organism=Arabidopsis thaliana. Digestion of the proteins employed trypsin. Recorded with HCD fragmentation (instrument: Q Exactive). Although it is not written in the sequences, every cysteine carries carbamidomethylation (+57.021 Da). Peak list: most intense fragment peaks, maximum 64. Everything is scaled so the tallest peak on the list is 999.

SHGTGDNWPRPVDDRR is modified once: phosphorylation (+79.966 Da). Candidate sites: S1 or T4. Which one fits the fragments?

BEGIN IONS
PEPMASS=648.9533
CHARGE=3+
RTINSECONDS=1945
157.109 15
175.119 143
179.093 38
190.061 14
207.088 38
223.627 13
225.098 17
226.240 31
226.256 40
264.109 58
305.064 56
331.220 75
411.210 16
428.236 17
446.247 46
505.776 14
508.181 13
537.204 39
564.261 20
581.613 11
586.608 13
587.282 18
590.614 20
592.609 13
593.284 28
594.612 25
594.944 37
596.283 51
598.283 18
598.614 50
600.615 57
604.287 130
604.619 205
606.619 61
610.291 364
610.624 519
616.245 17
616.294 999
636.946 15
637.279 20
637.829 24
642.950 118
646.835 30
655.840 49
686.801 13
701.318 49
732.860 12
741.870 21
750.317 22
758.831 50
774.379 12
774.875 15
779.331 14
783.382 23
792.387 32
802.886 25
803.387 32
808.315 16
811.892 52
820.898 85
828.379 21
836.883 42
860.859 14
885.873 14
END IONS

The modification is on S1: S[Phospho]HGTGDNWPRPVDDRR. The ions b2 at 305.064, y13 2+ at 792.387 and y14 2+ at 820.898 fit S1 and not T4.

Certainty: good
Explained peaks: y1 175.119; y2 331.220; y3 446.247; y3 2+ 223.627; y8 2+ 505.776; y10 2+ 655.840; y12 2+ 741.870; y13 2+ 792.387; y14 2+ 820.898; y15 3+ 593.284; b2 305.064; b15 2+ 885.873; y1-H2O 157.109; y3-H2O 428.236; y10-H2O 2+ 646.835; y12-H2O 2+ 732.860; y13-H2O 2+ 783.382; y14-H2O 2+ 811.892; b2-H3PO4 207.088; b3-H3PO4 264.109; b6-H3PO4 537.204; b13-H3PO4 2+ 701.318; b14-H3PO4 2+ 758.831; b15-H3PO4 2+ 836.883; precursor-H3PO4 3+ 616.294; precursor-H2O 3+ 642.950